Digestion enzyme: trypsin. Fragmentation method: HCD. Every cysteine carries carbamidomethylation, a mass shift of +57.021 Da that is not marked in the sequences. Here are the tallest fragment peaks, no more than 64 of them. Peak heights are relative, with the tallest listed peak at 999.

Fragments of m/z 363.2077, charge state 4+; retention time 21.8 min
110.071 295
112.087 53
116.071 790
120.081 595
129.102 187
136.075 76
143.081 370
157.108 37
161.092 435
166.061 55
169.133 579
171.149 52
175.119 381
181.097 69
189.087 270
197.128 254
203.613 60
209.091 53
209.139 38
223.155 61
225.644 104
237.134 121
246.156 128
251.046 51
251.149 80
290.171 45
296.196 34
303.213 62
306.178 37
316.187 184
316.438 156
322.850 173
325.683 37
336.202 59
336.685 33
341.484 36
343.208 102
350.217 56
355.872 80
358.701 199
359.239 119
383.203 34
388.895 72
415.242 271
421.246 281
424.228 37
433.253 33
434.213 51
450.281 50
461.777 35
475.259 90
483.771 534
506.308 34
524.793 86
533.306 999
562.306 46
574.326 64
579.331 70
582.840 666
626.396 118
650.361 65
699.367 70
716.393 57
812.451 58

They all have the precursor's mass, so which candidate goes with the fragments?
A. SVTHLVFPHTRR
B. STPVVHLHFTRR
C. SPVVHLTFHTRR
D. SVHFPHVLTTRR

Which one? B, STPVVHLHFTRR.

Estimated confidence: 99%
Marked peaks: 110.071 -> Imm-H, 112.087 -> Imm-R-NH3, 120.081 -> Imm-F, 157.108 -> y1-H2O, 161.092 -> a2, 169.133 -> int PV-CO, 175.119 -> y1, 189.087 -> b2, 197.128 -> int PV, 209.139 -> int VH-CO, 223.155 -> int HL-CO, 237.134 -> int VH, 251.149 -> int HL, 290.171 -> y4++, 296.196 -> int PVV, 316.187 -> y10++++, 316.438 -> y10++++ isotope, 322.850 -> y7+++, 336.202 -> int VVH, 350.217 -> int VHL, 355.872 -> y8+++, 358.701 -> y5++, 388.895 -> y9+++, 415.242 -> y6++, 421.246 -> y10+++, 433.253 -> int PVVH, 475.259 -> y7-NH3++, 483.771 -> y7++, 524.793 -> y8-NH3++, 533.306 -> y8++, 562.306 -> y4-NH3, 574.326 -> y9-NH3++, 579.331 -> y4, 582.840 -> y9++, 699.367 -> y5-NH3, 716.393 -> y5, 812.451 -> y6-NH3